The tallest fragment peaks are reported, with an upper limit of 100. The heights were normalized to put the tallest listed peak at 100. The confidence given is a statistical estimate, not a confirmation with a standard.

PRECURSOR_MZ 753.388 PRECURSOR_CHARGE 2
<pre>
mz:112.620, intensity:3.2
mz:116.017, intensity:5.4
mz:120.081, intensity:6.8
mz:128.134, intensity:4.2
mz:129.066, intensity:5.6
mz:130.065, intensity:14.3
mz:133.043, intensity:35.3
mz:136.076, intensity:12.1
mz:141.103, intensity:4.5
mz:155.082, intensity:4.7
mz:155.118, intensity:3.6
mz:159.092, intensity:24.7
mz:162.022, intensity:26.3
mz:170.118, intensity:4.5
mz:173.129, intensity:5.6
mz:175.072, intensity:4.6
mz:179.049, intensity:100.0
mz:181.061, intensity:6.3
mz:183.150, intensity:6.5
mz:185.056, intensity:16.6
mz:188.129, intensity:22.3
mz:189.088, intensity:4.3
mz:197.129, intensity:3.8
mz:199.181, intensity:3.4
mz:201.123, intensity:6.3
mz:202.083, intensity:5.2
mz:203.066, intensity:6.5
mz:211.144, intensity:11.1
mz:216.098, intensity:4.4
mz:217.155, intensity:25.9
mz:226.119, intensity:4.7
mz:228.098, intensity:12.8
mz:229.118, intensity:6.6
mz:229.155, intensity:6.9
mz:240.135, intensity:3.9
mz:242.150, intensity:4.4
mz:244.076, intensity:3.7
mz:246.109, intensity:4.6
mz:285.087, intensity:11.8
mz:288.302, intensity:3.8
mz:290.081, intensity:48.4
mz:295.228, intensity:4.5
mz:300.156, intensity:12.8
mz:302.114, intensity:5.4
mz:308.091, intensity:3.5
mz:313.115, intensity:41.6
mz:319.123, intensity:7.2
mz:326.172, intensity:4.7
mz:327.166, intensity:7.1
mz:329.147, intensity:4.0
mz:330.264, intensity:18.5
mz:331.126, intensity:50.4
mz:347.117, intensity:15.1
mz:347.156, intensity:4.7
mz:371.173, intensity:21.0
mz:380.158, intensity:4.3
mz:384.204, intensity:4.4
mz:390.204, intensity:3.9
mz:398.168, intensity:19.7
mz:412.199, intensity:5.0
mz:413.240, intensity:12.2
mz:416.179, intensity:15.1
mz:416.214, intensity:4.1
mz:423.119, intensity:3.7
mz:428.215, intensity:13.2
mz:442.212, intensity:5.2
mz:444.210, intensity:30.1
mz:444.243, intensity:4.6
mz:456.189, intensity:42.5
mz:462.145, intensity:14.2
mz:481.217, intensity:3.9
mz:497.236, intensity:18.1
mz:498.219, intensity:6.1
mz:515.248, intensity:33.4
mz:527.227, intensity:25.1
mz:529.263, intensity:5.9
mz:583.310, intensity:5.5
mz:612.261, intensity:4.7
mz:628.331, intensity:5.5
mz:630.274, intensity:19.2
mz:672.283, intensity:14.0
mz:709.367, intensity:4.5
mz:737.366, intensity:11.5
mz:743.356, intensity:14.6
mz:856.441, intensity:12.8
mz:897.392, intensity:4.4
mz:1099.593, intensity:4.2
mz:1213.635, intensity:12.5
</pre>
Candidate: DSQIADILSTSGTVV (secure)
PTMs: none; Chemical formula: C63H108N16O26; Bond coverage: 8 of 14; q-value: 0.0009
Ion assignments:
175.072 a2
185.056 b2-H2O
203.066 b2
217.155 y2
228.098 int TSG-H2O
246.109 int TSG
300.156 int IAD
313.115 b3-H2O
331.126 b3
347.156 int TSGT
413.240 int IADI
416.214 a4
428.215 int QIAD
444.210 b4
444.243 y5-H2O
497.236 b5-H2O
498.219 b5-NH3
515.248 b5
612.261 b6-H2O
630.274 b6
743.356 b7
856.441 b8

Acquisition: Source species: Homo sapiens. The sample: material: sputum. Enzyme used for proteolysis: trypsin. The peptides were measured on Q Exactive HF.